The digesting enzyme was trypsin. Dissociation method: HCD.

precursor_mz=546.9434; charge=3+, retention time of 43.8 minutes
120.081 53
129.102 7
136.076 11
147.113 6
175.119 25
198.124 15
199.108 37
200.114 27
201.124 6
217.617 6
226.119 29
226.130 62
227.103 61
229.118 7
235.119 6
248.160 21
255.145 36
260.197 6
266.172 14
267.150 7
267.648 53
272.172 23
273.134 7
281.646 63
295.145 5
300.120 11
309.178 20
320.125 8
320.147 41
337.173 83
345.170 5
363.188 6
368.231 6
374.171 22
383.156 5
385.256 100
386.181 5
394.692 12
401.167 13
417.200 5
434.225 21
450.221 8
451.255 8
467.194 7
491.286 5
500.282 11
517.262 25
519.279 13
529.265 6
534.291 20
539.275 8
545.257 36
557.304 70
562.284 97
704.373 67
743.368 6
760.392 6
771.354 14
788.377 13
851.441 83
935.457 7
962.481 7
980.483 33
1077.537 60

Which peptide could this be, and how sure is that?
{"(+43.01)-RHPQPEFFGDLPR": 0.99}

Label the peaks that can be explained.
120.081 (Imm-F) | 175.119 (y1) | 198.124 (internal PQ-CO) | 199.108 (internal PE-CO) | 200.114 (b1) | 201.124 (internal DL-CO) | 217.617 (b3++) | 226.119 (internal PQ) | 227.103 (internal PE) | 229.118 (internal DL) | 235.119 (internal HP) | 255.145 (y2-NH3) | 267.150 (internal FF-CO) | 272.172 (y2) | 273.134 (b4-NH3++) | 281.646 (b4++) | 295.145 (internal FF) | 309.178 (a2) | 320.125 (internal FGD) | 320.147 (b2-NH3) | 337.173 (b2) | 368.231 (y3-NH3) | 374.171 (internal PEF) | 385.256 (y3) | 386.181 (b6-NH3++) | 394.692 (b6++) | 417.200 (b3-NH3) | 434.225 (b3) | 467.194 (internal FFGD) | 500.282 (y4) | 534.291 (a4) | 539.275 (y9++) | 545.257 (b4-NH3) | 557.304 (y5) | 562.284 (b4) | 704.373 (y6) | 771.354 (b6-NH3) | 788.377 (b6) | 851.441 (y7) | 935.457 (b7) | 962.481 (y8-H2O) | 980.483 (y8) | 1077.537 (y9)

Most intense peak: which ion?
The ion y3 accounts for m/z 385.256: the last 3 residues (LPR), charge 1+.

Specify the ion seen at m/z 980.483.
At m/z 980.483: y8, corresponding to the last 8 residues (EFFGDLPR), charge 1+.

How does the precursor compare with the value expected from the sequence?
Using the theoretical m/z of 546.9427, one obtains an error of +1.3 ppm.

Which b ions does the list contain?
b1, b2, b3, b4, b6 and b7.